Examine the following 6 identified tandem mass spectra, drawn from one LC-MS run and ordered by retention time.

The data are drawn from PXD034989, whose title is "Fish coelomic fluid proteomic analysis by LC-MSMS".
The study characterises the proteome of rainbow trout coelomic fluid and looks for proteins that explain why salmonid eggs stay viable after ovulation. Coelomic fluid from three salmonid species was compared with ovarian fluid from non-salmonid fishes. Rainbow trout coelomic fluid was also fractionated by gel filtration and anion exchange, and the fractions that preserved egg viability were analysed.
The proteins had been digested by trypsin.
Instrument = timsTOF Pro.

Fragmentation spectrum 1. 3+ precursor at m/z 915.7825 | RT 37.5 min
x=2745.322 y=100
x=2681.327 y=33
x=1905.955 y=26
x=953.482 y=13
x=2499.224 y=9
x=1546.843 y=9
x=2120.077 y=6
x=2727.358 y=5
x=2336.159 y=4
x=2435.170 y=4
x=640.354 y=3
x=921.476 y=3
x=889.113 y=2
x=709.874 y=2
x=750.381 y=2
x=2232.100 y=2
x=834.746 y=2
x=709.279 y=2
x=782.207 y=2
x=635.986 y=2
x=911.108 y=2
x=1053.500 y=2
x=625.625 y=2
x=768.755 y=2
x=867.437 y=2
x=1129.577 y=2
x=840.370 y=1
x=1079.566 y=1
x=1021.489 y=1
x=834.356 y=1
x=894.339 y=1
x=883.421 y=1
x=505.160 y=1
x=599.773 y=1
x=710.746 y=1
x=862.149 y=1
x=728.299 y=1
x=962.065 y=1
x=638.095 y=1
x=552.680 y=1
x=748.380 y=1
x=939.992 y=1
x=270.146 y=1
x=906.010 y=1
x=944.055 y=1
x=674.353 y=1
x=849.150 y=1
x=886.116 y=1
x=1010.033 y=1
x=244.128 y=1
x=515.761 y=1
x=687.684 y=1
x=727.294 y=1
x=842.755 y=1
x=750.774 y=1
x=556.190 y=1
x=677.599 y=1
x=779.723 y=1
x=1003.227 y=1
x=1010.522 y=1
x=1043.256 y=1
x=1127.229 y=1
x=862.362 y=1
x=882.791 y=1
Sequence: VM[+15.9949]YSETIPM[+15.9949]DKPIEARPDSHIQR
How sure: 90%
Competing matches: none found
Modified residues: oxidation on M2 and oxidation on M9
Molecular formula: C117H189N33O39S2
Source protein: Inter-alpha-trypsin inhibitor heavy chain H3 isoform X1 (LOC106583443, A0A1S3P657)
Stretches of unproven order: V1-M2, S4-E5, P8-D10, P12-E14, A15-D18, S19-R23
Peaks accounted for: 640.35: y(5), 1079.57: y(9), 709.87: y(12)²⁺ +PIE, 1546.84: y(13) +K, 1905.96: y(16) +PM[+15.9949]D, 953.48: y(16)²⁺, 1010.03: y(17)²⁺ +I, 2120.08: y(18) +T, 2336.16: y(20) +SE, 2499.22: y(21) +Y, 727.29: b(6), 1053.50: b(18)²⁺, 921.48: y(16)-CH4SO²⁺, 2232.10: y(19)-NH3, 709.28: b(6)-H2O, 2745.32: precursor

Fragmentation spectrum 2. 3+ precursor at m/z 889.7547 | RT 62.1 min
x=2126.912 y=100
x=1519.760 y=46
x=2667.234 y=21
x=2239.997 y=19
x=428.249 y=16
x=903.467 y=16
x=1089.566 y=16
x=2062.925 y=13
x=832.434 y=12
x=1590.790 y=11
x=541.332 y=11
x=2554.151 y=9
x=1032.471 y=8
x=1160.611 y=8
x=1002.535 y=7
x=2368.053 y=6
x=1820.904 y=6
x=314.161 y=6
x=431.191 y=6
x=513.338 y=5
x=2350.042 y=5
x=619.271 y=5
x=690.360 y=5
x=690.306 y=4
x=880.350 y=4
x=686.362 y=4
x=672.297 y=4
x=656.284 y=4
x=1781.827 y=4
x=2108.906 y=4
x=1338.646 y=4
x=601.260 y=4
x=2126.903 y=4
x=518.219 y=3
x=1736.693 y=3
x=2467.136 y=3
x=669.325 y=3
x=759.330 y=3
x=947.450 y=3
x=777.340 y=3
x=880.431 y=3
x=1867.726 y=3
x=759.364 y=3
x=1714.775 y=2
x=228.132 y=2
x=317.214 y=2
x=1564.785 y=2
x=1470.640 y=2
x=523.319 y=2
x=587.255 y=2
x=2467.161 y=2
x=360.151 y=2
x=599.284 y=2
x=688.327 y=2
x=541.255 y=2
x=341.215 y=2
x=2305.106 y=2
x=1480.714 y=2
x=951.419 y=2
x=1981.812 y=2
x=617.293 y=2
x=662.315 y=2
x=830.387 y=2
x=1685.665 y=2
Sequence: ISVQIPEADKDM[+15.9949]YEC[+57.0215]SVSHAMLK
How sure: 90%
Competing matches: none found
Modified residues: oxidation on M12 and carbamidomethylation on C15
Molecular formula: C113H183N29O39S3
Source protein: MHC class I antigen (Sasa-ZBA, D0UGE1)
Stretches of unproven order: P6-V17, S18-K23
Peaks accounted for: 686.36: y(6), 2126.91: y(18), 2240.00: y(19) +I, 2368.05: y(20) +Q, 2467.14: y(21) +V, 2554.15: y(22) +S, 428.25: b(4), 541.33: b(5) +I, 2062.93: y(18)-CH4SO, 2108.91: y(18)-H2O, 2350.04: y(20)-H2O, 523.32: b(5)-H2O, 513.34: a(5), 2667.23: precursor, 341.22: internal VQI, 656.28: internal PEADKD
Probably co-isolated: STAPDFASVAAAC[+57.0215]NVAVK, 2+, precursor 889.94. Ions: 317.21: y(3), 619.27: b(6), 690.31: b(7), 690.36: y(6), 777.34: b(8), 832.43: y(8), 903.47: y(9), 947.45: b(10), 1002.54: y(10), 1089.57: y(11), 1160.61: y(12), 1519.76: y(15), 1590.79: y(16)

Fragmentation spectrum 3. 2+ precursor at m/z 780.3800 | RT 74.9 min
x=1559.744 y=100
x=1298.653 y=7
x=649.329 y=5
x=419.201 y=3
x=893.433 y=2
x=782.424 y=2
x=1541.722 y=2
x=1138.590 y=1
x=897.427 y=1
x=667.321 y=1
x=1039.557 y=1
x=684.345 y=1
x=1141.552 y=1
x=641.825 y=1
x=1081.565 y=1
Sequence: FDRPFMVFVMDR
How sure: 90%
Competing matches: none found
Modified residues: none
Molecular formula: C72H106N18O17S2
Stretches of unproven order: F1-D2, P4-F5, M6-V7, F8-R12
Peaks accounted for: 667.32: y(5), 897.43: y(7) +MV, 1141.55: y(9) +PF, 649.33: y(10)²⁺ +R, 419.20: b(3) +FDR, 893.43: b(7), 1559.74: precursor

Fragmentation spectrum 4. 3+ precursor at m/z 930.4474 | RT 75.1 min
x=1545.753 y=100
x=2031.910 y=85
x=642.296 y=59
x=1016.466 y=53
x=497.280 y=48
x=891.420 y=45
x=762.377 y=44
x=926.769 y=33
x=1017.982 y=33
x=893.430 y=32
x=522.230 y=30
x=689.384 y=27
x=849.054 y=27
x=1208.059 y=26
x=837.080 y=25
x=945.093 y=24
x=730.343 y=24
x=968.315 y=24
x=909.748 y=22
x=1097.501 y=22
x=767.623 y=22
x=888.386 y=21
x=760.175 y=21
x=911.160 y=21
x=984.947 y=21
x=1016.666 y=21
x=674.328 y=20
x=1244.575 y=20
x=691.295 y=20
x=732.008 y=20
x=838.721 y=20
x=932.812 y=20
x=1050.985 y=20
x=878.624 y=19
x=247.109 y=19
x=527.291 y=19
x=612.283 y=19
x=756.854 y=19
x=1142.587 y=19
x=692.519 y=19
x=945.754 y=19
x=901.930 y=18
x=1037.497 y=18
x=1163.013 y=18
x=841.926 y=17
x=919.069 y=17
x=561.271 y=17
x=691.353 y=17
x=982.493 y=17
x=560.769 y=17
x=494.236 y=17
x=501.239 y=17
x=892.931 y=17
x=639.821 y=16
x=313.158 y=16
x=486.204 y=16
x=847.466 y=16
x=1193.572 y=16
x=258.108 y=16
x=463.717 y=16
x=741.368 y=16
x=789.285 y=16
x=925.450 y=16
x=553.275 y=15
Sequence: FLYM[+15.9949]AVM[+15.9949]VQEPTGGITQEAEMANVK
How sure: 90%
Competing matches: none found
Modified residues: oxidation on M4 and oxidation on M7
Molecular formula: C121H193N29O40S3
Source protein: Complement C5 isoform X1 (c5, A0A1S3PRG9)
Stretches of unproven order: F1-A5, Q9-E10, P11-T12, G13-I15, T16-Q17, E20-K25
Peaks accounted for: 691.35: y(6), 762.38: y(7) +A, 891.42: y(8) +E, 560.77: y(10)²⁺ +TQ, 674.33: y(13)²⁺ +GGI, 1545.75: y(15) +PT, 901.93: y(17)²⁺ +QE, 642.30: b(5), 741.37: b(6) +V, 888.39: b(7) +M[+15.9949], 1244.58: b(10) +VQE, 501.24: y(9)-H2O²⁺, 892.93: y(17)-H2O²⁺, 893.43: y(17)-NH3²⁺, 2031.91: y(19)-NH3, 1016.47: y(19)-NH3²⁺, 1097.50: b(9)-H2O, 561.27: y(10)²⁺ isotope

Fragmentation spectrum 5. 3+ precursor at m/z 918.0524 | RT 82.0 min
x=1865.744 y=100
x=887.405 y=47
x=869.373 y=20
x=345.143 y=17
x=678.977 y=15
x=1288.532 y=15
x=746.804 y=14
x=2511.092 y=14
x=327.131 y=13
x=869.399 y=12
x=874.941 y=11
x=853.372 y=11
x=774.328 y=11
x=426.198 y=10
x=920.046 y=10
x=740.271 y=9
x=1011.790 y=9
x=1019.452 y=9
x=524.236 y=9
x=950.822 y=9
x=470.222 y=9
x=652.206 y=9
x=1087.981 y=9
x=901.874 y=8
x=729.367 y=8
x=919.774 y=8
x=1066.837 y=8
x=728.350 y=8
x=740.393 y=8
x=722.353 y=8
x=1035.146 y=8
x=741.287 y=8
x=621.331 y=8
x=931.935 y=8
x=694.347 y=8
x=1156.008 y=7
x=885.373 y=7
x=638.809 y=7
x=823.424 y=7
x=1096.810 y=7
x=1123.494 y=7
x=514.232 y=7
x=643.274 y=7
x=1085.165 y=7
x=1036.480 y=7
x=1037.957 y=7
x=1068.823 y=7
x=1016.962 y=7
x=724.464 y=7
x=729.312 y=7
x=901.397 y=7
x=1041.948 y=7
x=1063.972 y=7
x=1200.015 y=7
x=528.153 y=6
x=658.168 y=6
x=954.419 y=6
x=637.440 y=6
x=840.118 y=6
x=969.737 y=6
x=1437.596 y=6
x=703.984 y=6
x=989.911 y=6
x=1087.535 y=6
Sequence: ENTVTNDLPM[+15.9949]EGFEDEDYIDFDK
How sure: 90%
Competing matches: none found
Modified residues: oxidation on M10
Molecular formula: C118H170N26O48S
Source protein: Heparin cofactor 2 (LOC106603687, A0A1S3RLE8)
Stretches of unproven order: E1-T3, V4-D7, P9-E11, G12-F13, E14-I19, D20-K23
Peaks accounted for: 524.24: y(4), 1288.53: y(10), 746.80: y(12)²⁺ +GF, 1865.74: y(15) +PM[+15.9949]E, 989.91: y(16)²⁺ +L, 345.14: b(3) +ENT, 774.33: b(7), 887.41: b(8) +L, 327.13: b(3)-H2O, 426.20: b(4)-H2O, 869.40: b(8)-H2O

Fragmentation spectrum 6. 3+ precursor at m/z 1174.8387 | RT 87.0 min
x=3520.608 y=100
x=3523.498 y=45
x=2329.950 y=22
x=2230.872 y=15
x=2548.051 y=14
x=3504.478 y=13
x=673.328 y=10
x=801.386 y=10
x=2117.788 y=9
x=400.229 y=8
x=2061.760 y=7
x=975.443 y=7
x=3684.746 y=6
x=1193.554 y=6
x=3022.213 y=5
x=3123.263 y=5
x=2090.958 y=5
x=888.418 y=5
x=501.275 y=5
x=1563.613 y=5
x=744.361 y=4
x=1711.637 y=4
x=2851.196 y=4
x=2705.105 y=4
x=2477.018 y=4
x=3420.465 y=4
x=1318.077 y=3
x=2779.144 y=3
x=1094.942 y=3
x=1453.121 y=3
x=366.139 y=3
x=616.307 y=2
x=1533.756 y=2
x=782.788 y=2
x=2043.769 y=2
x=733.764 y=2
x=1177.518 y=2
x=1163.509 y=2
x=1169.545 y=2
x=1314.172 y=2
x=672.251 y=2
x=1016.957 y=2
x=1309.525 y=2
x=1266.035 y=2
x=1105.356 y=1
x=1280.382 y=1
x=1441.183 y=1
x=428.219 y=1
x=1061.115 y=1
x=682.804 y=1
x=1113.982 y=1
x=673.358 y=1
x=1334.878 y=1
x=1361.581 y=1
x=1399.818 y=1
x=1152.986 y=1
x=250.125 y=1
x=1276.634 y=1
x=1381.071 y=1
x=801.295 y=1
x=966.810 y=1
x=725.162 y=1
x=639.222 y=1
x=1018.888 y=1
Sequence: HDTGC[+57.0215]TAGSGMDSMGVFYDAGLVFASSGAGDTPQR
How sure: 99%
Competing matches: none found
Modified residues: carbamidomethylation on C5
Molecular formula: C146H220N42O54S3
Stretches of unproven order: H1-T6, A7-S13, M14-V16, Y18-D19, A20-G21, P33-R35
Peaks accounted for: 400.23: y(3) +PQR, 501.28: y(4) +T, 616.31: y(5) +D, 673.33: y(6) +G, 744.36: y(7) +A, 801.39: y(8) +G, 888.42: y(9) +S, 975.44: y(10) +S, 1193.55: y(12) +FA, 1533.76: y(16), 672.25: b(6), 639.22: b(13)²⁺, 782.79: b(16)²⁺ +MGV, 1711.64: b(17) +F, 2117.79: b(21), 2230.87: b(22) +L, 2329.95: b(23) +V, 2477.02: b(24) +F, 2548.05: b(25) +A, 1361.58: b(27)²⁺ +SS, 2779.14: b(28) +G, 3022.21: b(31) +AGD, 3123.26: b(32) +T, 1381.07: b(28)-H2O²⁺